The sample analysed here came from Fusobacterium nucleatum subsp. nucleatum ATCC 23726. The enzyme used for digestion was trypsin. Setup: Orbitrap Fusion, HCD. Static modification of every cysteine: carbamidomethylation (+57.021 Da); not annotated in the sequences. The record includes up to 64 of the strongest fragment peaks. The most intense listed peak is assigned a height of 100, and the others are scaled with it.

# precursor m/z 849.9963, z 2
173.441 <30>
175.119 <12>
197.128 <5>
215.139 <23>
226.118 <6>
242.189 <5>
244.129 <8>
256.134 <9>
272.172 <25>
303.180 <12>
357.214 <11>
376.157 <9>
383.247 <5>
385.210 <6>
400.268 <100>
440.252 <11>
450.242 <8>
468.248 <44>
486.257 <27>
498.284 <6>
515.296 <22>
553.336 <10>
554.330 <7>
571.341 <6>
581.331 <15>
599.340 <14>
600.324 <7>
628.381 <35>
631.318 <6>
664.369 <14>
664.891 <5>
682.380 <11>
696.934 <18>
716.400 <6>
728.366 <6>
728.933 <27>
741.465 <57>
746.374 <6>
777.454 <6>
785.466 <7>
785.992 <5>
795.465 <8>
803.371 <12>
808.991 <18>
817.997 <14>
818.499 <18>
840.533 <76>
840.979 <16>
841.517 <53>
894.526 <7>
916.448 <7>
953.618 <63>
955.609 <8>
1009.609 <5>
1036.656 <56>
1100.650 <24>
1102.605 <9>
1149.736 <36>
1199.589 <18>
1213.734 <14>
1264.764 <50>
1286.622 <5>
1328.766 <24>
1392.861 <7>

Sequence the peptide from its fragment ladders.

Precursor (2+) at m/z 849.9963: neutral mass 1697.978 Da.

From the C-terminus, the y series, with water plus one proton (19.018) as its origin:
y1 175.119: +156.101 = R
y2 272.172: +97.053 = P
y3 400.268: +128.096 = K
y4 515.296: +115.028 = D
y5 628.381: +113.085 = L/I
y6 741.465: +113.084 = L/I
y7 840.533: +99.068 = V
y8 953.618: +113.085 = L/I
y9 1100.650: +147.032 = M(+15.99)
y10 1213.734: +113.084 = L/I
y11 1328.766: +115.032 = D
What remains between the final y ion and the whole peptide (MH+)? 370.22 = residues not identified by this step

With a proton (1.007) as the starting point, the b ladder from the N-terminus reads:
b ion 486.257: +485.250 = residues not identified by this step
b ion 599.340: +113.083 = L/I
b ion 746.374: +147.034 = M(+15.99)

Putting the steps together: <gap 370.22>DLM[Oxidation]LVLLDKPR. This is not a full sequence. Mass does not tell L from I, so L stands for either.

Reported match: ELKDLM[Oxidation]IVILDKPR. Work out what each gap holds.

Gap 370.22 -> ELK (370.222)
Its calculated mass is 1697.975 Da, and the precursor gives 1697.978.

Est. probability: 99%
Labelled peaks: y1 175.119; a2 215.139; LK internal 242.189; KD internal 244.129; y2 272.172; LKD internal 357.214; DLM[Oxidation] internal 376.157; y3 400.268; b4-18 468.248; b4 486.257; y4 515.296; b5-18 581.331; b5 599.340; y5 628.381; y11^2+ 664.891; b6-64 682.380; y12-64^2+ 696.934; b6-18 728.366; y12^2+ 728.933; y6 741.465; b6 746.374; y13^2+ 785.466; b7-64 795.465; p-64^2+ 817.997; p-64^2+ isotope 818.499; y7 840.533; b8-64 894.526; y8 953.618; y9-64 1036.656; y9 1100.650; y10-64 1149.736; y10 1213.734; y11-64 1264.764; y11 1328.766; y12-64 1392.861